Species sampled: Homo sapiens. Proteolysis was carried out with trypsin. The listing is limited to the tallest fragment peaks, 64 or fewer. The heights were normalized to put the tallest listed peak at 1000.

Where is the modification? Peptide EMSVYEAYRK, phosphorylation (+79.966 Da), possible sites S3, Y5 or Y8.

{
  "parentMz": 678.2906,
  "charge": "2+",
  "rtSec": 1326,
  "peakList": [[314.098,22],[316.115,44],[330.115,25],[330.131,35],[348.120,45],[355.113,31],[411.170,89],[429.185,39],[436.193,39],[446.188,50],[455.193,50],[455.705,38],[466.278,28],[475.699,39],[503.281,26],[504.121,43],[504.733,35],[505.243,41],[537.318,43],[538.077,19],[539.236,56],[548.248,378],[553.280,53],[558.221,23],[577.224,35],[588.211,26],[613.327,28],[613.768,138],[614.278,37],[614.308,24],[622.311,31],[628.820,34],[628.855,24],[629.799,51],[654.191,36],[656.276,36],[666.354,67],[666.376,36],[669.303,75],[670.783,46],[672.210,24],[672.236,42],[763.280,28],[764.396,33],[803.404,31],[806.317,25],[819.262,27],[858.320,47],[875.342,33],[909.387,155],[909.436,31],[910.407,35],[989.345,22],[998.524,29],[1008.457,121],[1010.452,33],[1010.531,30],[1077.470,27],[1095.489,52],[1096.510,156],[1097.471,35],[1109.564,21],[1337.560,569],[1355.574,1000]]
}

The residue carrying it is Y5: EMSVY[+79.9663]EAYRK. On the basis of y6^2+ at 455.193, y6 at 909.387 and y7 at 1008.457, the site that fits is Y5, not S3. It is Y5, and not Y8, that fits y3 at 466.278, y4 at 537.318 and y5 at 666.354.

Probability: 0.99
Identified fragments:
mz,ion
330.12,b3-18
348.12,b3
429.19,b4-18
446.19,y6-18^2+
455.19,y6^2+
466.28,y3
504.73,y7^2+
537.32,y4
539.24,y8-18^2+
548.25,y8^2+
613.77,y9^2+
666.35,y5
672.21,b5-18
819.26,b6
909.39,y6
1008.46,y7
1077.47,y8-18
1095.49,y8
1355.57,parent